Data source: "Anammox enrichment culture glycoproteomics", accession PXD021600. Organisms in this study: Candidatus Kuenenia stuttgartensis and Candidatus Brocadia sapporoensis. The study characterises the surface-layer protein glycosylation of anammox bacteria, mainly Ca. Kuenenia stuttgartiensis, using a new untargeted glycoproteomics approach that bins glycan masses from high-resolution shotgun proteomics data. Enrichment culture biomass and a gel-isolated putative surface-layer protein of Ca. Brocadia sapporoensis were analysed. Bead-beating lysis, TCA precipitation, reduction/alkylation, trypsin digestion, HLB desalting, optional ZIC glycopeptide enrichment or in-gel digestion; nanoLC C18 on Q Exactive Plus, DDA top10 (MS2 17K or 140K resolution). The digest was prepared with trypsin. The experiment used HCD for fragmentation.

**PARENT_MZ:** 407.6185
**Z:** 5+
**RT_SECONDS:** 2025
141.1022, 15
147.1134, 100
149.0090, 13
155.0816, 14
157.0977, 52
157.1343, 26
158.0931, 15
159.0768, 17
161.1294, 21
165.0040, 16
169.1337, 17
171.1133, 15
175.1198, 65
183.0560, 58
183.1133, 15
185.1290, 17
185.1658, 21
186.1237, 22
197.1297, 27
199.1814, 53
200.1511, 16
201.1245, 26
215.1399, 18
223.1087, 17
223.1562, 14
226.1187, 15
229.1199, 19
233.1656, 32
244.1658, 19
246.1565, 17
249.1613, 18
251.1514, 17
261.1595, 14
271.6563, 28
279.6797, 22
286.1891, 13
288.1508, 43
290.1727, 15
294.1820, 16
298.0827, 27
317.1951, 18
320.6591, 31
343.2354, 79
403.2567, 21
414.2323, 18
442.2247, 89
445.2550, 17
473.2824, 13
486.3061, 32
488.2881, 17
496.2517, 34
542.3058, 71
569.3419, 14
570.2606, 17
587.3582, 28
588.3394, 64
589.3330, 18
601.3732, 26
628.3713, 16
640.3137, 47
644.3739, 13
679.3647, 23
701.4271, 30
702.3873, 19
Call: RMPGVGEHQIHIHPQAAR (probable, 90%)
Monoisotopic mass: 2033.0490 Da
Mass error: +3.5 ppm
Bonds covered: 8 of 17
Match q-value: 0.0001
Protein's organism: Kuenenia stuttgartiensis
Residues the ladder does not order: R1-M2, P3-G4, V5-I12
Marked peaks: 158.09 is y1-NH3; 175.12 is y1; 246.16 is y2; 271.66 is y5++; 288.15 is b2; 317.20 is y3; 414.23 is a4; 442.22 is b4; 445.26 is y4; 542.31 is y5; 679.36 is y6